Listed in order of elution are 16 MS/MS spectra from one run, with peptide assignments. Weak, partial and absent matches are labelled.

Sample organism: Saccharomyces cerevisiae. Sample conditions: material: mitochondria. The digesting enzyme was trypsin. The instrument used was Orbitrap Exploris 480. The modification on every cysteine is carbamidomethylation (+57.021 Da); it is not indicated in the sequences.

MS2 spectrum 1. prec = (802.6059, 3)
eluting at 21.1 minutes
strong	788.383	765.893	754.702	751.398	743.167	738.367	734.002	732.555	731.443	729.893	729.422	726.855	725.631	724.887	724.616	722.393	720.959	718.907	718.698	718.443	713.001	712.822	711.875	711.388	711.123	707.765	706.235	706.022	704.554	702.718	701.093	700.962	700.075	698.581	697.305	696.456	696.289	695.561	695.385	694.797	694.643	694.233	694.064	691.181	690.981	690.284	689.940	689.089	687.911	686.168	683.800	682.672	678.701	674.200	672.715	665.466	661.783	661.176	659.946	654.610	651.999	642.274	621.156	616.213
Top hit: unidentified

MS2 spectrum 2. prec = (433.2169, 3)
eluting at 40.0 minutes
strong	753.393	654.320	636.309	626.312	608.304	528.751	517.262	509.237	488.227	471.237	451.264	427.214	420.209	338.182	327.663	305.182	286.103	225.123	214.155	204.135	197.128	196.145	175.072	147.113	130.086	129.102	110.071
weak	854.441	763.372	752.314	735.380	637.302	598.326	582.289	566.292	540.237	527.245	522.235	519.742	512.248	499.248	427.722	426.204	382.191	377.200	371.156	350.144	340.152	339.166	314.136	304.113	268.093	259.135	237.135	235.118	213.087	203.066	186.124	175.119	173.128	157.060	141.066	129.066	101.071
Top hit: QLDSTVHPDTGK
Certainty: 99%
Mods: none
Formula: C54H88N16O21
Intensity explained: 74%
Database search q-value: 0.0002
From protein: Sideroflexin FSF1 (FSF1, Q12029)
Taxon: Saccharomyces cerevisiae
Peak annotations: 101.07 is a1, 110.07 is H immonium, 129.10 is y1-H2O, 130.09 is y1-NH3, 147.11 is y1, 175.07 is int. DS-CO, 186.12 is y2-H2O, 203.07 is int. DS, 204.14 is y2, 213.09 is int. PD, 214.16 is a2, 225.12 is b2-NH3, 235.12 is int. HP, 237.14 is int. VH, 259.14 is y5(2+), 286.10 is int. DST-H2O, 304.11 is int. DST, 305.18 is y3, 314.14 is int. PDT, 327.66 is y6(2+), 338.18 is int. TVH, 339.17 is b3-H2O, 340.15 is b3-NH3, 350.14 is int. HPD, 371.16 is int. PDTG, 377.20 is y7(2+), 382.19 is b7-H2O(2+), 420.21 is y4, 427.21 is p-H2O(3+), 427.72 is y8(2+), 471.24 is y9(2+), 488.23 is b9-H2O(2+), 499.25 is y5-H2O, 517.26 is y5, 519.74 is y10-H2O(2+), 527.25 is b5-H2O, 528.75 is y10(2+), 626.31 is b6-H2O, 636.31 is y6-H2O, 654.32 is y6, 735.38 is y7-H2O, 753.39 is y7, 763.37 is b7-H2O, 854.44 is y8

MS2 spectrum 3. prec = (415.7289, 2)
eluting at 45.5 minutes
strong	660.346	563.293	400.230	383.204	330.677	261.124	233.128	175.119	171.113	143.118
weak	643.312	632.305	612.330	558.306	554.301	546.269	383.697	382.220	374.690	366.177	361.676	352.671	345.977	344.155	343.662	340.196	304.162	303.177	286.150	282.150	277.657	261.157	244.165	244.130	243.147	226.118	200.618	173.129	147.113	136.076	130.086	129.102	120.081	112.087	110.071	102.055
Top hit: AVPYPQR
Certainty: 90%
Mods: none
Formula: C38H59N11O10
Intensity explained: 86%
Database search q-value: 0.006
From protein: Beta-casein (CSN2, P02666)
Taxon: Bos taurus
Peak annotations: 112.09 is R-NH3 immonium, 136.08 is Y immonium, 143.12 is a2, 171.11 is b2, 175.12 is y1, 226.12 is int. PQ, 233.13 is int. PY-CO, 261.12 is int. PY, 282.15 is y4(2+), 286.15 is y2-NH3, 303.18 is y2, 330.68 is y5(2+), 382.22 is y3-H2O, 383.20 is y3-NH3, 400.23 is y3, 546.27 is y4-NH3, 563.29 is y4, 660.35 is y5

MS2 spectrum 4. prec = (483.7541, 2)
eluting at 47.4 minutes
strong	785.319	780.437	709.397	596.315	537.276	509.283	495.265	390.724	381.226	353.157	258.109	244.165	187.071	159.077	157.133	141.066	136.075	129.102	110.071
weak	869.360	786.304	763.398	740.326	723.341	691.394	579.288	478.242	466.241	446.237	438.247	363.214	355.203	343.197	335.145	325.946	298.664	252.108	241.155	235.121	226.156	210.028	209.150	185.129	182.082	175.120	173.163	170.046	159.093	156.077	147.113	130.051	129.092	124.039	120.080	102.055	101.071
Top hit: unassigned

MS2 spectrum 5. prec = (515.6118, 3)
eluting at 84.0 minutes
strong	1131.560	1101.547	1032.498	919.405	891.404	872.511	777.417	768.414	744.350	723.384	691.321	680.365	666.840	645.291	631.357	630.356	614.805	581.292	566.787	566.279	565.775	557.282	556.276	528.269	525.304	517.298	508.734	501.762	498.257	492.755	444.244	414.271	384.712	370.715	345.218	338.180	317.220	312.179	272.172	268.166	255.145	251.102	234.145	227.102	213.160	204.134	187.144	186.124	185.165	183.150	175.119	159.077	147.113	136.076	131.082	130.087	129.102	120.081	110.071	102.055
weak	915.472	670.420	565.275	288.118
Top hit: VIFRDHFSEPLGK
Certainty: 99%
Mods: none
Formula: C72H109N19O19
Intensity explained: 57%
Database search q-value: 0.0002
From protein: Mitochondrial GTP/GDP carrier protein 1 (GGC1, P38988)
Taxon: Saccharomyces cerevisiae
Peak annotations: 102.06 is E immonium, 110.07 is H immonium, 120.08 is F immonium, 129.10 is y1-H2O, 130.09 is y1-NH3, 147.11 is y1, 185.17 is a2, 186.12 is y2-H2O, 204.13 is y2, 213.16 is b2, 227.10 is int. EP, 268.17 is int. PLG, 317.22 is y3, 384.71 is b6(2+), 414.27 is y4, 492.76 is b8-H2O(2+), 501.76 is b8(2+), 525.30 is y5-H2O, 557.28 is b9-H2O(2+), 566.28 is b9(2+), 614.81 is b10(2+), 631.36 is b5, 666.84 is y11(2+), 723.38 is y12(2+), 768.41 is b6, 777.42 is y7, 1131.56 is b9

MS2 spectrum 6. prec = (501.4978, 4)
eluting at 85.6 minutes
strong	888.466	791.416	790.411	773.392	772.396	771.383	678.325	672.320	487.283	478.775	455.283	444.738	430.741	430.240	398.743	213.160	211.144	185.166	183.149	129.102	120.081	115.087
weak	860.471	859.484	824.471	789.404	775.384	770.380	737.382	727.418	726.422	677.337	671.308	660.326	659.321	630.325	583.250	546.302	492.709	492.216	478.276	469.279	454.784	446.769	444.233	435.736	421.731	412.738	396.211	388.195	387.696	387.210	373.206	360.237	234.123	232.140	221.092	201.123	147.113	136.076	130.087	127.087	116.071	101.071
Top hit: unknown

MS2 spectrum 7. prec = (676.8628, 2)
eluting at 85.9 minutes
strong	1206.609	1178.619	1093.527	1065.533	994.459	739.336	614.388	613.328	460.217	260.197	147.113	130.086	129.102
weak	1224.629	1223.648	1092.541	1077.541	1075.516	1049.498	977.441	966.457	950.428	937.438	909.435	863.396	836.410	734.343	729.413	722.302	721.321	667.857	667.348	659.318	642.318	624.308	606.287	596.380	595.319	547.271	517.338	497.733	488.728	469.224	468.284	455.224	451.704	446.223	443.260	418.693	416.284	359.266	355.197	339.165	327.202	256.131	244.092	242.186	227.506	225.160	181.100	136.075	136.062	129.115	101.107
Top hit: [Gln->pyro-Glu]-QLNERDPTGVLK
Certainty: 99%
Mods: cyclisation to pyroglutamate on the N-terminus
Formula: C58H97N17O20
Intensity explained: 88%
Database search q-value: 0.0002
From protein: PUP1 protein homolog (YIL077C, P40508)
Taxon: Saccharomyces cerevisiae
Peak annotations: 101.11 is K immonium, 129.10 is y1-H2O, 129.12 is R immonium, 130.09 is y1-NH3, 147.11 is y1, 242.19 is y2-H2O, 244.09 is int. NE, 256.13 is int. PTG, 260.20 is y2, 339.17 is b3, 355.20 is int. PTGV, 359.27 is y3, 416.28 is y4, 418.69 is b7(2+), 443.26 is y8(2+), 460.22 is b8-H2O(2+), 468.28 is int. PTGVL, 469.22 is b8(2+), 488.73 is b9-H2O(2+), 497.73 is b9(2+), 517.34 is y5, 547.27 is b10(2+), 596.38 is y6-H2O, 614.39 is y6, 624.31 is b5, 667.86 is p-H2O(2+), 721.32 is b6-H2O, 722.30 is b6-NH3, 729.41 is y7, 739.34 is b6, 937.44 is b8, 977.44 is b9-NH3, 994.46 is b9, 1065.53 is a10, 1075.52 is b10-H2O, 1093.53 is b10, 1178.62 is a11, 1206.61 is b11

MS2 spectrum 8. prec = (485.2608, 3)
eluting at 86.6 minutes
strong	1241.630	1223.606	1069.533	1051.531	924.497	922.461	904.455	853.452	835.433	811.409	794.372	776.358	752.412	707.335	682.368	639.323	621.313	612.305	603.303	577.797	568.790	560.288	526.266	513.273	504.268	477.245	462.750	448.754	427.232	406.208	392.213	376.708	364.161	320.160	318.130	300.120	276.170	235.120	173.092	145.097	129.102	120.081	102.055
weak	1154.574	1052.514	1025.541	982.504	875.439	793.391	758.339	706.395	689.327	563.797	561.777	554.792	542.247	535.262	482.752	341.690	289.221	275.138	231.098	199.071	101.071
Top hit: not identified

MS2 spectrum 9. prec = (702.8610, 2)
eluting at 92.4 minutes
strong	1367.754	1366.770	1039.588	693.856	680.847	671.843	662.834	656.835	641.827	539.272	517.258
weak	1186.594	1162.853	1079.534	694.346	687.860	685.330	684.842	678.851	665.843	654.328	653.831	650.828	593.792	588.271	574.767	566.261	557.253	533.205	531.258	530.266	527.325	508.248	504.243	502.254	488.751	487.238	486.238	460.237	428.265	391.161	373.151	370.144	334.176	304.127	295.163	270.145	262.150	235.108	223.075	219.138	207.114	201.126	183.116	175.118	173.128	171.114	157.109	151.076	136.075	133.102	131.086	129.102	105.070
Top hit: unassigned

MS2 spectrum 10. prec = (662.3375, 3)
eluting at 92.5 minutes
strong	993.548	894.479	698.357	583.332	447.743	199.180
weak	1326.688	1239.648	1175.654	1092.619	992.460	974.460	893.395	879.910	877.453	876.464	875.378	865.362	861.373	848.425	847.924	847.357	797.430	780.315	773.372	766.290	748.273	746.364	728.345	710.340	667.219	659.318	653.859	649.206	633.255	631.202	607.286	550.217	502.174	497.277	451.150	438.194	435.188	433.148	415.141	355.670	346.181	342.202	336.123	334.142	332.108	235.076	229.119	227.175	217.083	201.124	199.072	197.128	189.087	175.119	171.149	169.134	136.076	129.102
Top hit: no confident match

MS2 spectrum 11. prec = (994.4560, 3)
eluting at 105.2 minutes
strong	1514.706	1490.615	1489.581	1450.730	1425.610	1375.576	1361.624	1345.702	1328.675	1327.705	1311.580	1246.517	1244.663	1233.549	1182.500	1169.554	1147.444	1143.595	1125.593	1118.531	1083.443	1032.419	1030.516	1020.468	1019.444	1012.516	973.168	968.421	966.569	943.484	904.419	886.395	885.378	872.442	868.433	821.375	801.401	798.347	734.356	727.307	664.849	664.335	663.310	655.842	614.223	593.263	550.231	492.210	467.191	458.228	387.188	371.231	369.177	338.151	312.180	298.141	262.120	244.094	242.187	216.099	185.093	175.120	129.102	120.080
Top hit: unassigned

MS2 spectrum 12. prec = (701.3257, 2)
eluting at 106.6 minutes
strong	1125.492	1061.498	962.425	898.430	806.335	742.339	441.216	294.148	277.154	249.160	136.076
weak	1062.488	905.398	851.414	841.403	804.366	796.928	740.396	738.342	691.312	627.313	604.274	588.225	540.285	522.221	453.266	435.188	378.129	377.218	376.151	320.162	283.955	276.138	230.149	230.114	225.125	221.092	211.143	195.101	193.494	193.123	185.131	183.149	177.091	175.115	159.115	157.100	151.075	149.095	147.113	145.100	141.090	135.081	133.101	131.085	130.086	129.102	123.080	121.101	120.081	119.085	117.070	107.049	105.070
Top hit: YIYGVDSYFM[Oxidation]K
Certainty: 99%
Mods: oxidation on M10
Formula: C67H92N12O19S
Intensity explained: 78%
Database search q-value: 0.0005
From protein: Altered inheritance of mitochondria protein 24, mitochondrial (AIM24, P47127)
Taxon: Saccharomyces cerevisiae
Peak annotations: 120.08 is F immonium, 129.10 is y1-H2O, 130.09 is y1-NH3, 136.08 is Y immonium, 147.11 is y1, 221.09 is int. YG, 230.15 is y2-CH4SO, 249.16 is a2, 276.14 is y2-H2O, 277.15 is b2, 294.15 is y2, 320.16 is int. YGV, 377.22 is y3-CH4SO, 435.19 is int. YGVD, 441.22 is y3, 604.27 is y4, 627.31 is y5-CH4SO, 691.31 is y5, 742.34 is y6-CH4SO, 806.34 is y6, 841.40 is y7-CH4SO, 898.43 is y8-CH4SO, 905.40 is y7, 962.43 is y8, 1061.50 is y9-CH4SO, 1125.49 is y9

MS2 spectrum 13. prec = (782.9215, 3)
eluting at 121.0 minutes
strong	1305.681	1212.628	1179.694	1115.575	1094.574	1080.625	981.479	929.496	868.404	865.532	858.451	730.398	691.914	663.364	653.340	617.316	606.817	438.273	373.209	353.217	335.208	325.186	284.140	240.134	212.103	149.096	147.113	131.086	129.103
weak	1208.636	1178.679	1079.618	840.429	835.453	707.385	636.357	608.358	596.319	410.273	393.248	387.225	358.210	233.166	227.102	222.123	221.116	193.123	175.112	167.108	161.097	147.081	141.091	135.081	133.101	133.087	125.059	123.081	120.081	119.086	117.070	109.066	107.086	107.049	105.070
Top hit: not identified

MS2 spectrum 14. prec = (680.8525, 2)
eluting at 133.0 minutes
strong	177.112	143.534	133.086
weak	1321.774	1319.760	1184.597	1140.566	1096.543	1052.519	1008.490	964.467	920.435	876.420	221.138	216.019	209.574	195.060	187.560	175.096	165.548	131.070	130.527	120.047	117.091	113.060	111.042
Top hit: not identified

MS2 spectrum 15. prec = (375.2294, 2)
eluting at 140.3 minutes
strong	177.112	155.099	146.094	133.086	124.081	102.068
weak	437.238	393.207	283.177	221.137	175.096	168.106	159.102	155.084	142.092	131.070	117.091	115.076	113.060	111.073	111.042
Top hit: unidentified

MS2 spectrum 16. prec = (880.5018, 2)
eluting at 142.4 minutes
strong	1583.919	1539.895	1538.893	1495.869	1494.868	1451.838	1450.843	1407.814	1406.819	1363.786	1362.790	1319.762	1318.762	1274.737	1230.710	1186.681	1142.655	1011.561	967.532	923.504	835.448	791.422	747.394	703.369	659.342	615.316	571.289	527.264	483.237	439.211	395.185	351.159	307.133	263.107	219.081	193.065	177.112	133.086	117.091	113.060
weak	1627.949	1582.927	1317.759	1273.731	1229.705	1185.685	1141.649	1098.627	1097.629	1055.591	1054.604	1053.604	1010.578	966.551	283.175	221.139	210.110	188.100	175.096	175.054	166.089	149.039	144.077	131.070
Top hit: not identified